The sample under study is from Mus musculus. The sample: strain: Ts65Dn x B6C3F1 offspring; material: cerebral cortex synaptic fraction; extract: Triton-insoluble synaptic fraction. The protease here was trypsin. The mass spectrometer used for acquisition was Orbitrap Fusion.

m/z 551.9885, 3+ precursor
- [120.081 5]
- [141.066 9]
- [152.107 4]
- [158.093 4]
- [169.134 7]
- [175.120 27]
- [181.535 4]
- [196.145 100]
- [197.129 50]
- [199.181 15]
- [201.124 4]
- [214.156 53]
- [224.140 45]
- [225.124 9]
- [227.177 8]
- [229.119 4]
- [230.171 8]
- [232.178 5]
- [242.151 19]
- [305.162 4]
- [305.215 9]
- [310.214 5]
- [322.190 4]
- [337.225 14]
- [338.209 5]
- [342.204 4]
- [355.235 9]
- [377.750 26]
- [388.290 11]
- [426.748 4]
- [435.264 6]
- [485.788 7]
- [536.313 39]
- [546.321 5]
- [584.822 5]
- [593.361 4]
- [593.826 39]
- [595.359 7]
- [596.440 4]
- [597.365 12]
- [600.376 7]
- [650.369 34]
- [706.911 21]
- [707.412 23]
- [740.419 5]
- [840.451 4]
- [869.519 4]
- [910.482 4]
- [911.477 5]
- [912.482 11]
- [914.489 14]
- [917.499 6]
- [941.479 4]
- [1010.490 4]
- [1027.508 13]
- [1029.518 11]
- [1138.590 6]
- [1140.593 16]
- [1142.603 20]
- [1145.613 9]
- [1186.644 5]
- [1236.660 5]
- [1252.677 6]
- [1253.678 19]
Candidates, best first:
- QLLLDTTDK[+304.2071]FR 99%
Mods: a TMTpro tag on K9
Molecular formula: C68[13C]7H125N17[15N]2O22
Monoisotopic mass: 1652.9422 Da
Precursor error: +0.9 ppm
Share of listed intensity explained: 54%
Taxon: Mus musculus
Order not shown by the fragments: Q1-L2
Marked peaks: 214.156 a(2) | 224.140 b(2)-H2O | 536.313 y(6)++ | 593.826 y(7)++ | 650.369 y(8)++ | 175.120 y(1) | 377.750 y(3)++ | 707.412 y(9)++ isotope | 706.911 y(9)++ | 242.151 b(2) | 199.181 int. LL-CO | 337.225 b(3)-H2O | 225.124 b(2)-NH3 | 305.215 whole tag | 355.235 b(3) | 227.177 int. LL | 485.788 y(5)++ | 435.264 y(4)++ | 546.321 precursor-NH3+++ | 584.822 y(7)-H2O++ | 338.209 b(3)-NH3 | 1186.644 y(7) | 120.081 imm F | 229.119 int. LD | 158.093 y(1)-NH3 | 201.124 int. LD-CO | 426.748 y(4)-NH3++ | 322.190 y(2) | 869.519 y(4) | 342.204 int. LLD | 305.162 y(2)-NH3